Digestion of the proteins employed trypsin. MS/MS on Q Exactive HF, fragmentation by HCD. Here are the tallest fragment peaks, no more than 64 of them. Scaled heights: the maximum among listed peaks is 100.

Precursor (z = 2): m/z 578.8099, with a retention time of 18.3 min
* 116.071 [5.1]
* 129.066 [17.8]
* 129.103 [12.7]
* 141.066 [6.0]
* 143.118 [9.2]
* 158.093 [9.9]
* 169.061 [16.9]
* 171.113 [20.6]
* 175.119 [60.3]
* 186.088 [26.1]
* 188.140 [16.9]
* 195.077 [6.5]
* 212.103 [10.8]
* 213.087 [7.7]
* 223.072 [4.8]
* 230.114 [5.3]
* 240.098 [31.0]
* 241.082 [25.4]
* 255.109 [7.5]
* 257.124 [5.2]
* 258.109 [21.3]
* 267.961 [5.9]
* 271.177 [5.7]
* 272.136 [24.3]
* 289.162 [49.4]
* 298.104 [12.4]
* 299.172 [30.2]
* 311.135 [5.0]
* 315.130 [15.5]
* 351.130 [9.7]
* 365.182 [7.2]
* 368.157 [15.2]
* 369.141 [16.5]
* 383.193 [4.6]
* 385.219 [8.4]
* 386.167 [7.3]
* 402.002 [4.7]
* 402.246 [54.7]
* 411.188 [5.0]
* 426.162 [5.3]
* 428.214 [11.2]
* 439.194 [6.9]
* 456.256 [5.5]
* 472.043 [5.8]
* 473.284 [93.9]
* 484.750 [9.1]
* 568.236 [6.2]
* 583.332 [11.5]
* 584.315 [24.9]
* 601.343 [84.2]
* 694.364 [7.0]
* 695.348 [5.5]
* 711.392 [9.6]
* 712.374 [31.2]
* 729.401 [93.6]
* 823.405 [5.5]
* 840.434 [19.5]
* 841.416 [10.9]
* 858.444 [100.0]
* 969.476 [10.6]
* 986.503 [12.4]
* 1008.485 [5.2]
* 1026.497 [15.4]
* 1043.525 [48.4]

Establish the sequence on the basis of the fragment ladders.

Precursor: m/z 578.8099; charge: 2+; neutral mass: 1155.605 Da.

y series, read from the C-terminus, starting from water plus a proton (19.018):
y1 175.119: +156.101 = R
y2 289.162: +114.043 = N
y3 402.246: +113.084 = L/I
y4 473.284: +71.038 = A
y5 601.343: +128.059 = Q
y6 729.401: +128.058 = Q
y7 858.444: +129.043 = E
y8 986.503: +128.059 = Q
y9 1043.525: +57.022 = G
Last y ion to MH+: 113.09 = L/I

The b series goes from the N-terminus, and its starting value is a proton (1.007):
b2 171.113: +170.106 = possibly A + V, or G + L/I
b3 299.172: +128.059 = Q
b4 428.214: +129.042 = E

The peptide LGQEQQALNR is the match, with a theoretical mass of 1155.600 Da. The mass differences alone cannot distinguish L from I.

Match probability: 99%
Fragment assignments:
175.119	y1
289.162	y2
402.246	y3
473.284	y4
601.343	y5
729.401	y6
858.444	y7
986.503	y8
1043.525	y9
171.113	b2
299.172	b3
428.214	b4
158.093	y1-NH3
272.136	y2-NH3
385.219	y3-NH3
456.256	y4-NH3
584.315	y5-NH3
712.374	y6-NH3
840.434	y7-H2O
841.416	y7-NH3
969.476	y8-NH3
484.750	y8-H2O²⁺
1026.497	y9-NH3
411.188	b4-NH3
143.118	a2
271.177	a3
186.088	internal GQ
230.114	internal QE-CO
240.098	internal QE-H2O
257.124	internal QQ
258.109	internal QE
315.130	internal GQE
368.157	internal QEQ-H2O
386.167	internal QEQ